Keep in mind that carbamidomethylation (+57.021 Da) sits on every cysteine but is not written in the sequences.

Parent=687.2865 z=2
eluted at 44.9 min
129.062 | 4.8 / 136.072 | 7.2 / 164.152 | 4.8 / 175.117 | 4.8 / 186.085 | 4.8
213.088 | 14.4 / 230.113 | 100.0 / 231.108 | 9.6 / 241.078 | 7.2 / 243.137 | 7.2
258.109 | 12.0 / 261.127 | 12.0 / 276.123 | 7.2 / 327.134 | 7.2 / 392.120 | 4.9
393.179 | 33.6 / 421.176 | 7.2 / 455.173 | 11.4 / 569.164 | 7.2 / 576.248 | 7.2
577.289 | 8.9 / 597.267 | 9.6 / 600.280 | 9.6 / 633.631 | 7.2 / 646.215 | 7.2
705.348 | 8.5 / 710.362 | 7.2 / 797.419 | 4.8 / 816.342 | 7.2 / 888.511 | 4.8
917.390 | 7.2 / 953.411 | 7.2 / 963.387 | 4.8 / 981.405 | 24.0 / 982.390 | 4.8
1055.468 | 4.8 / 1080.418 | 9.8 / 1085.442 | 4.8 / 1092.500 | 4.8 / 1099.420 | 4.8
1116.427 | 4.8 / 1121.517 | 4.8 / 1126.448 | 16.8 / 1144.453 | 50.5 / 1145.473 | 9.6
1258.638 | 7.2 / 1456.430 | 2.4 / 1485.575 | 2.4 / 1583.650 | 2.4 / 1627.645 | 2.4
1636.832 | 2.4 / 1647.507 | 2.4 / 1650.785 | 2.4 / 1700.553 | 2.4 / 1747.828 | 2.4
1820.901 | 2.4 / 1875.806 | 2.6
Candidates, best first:
1. M[+15.9949]GADDGTLGFYPN | 0.75
Measured neutral mass: 1372.558 Da
Assigned peaks: y2 (230.113); b11 (1144.453); y3 (393.179); b10 (981.405); b11-H2O (1126.448); y2-NH3 (213.088); y5 (597.267); b7-H2O (646.215); y6 (710.362); a10 (953.411); b10-H2O (963.387)

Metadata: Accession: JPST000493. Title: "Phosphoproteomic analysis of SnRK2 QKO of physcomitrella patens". Sample conditions: organism: Physcomitrella patens. Cleavage enzyme: trypsin. The mass spectrometer was TripleTOF 5600.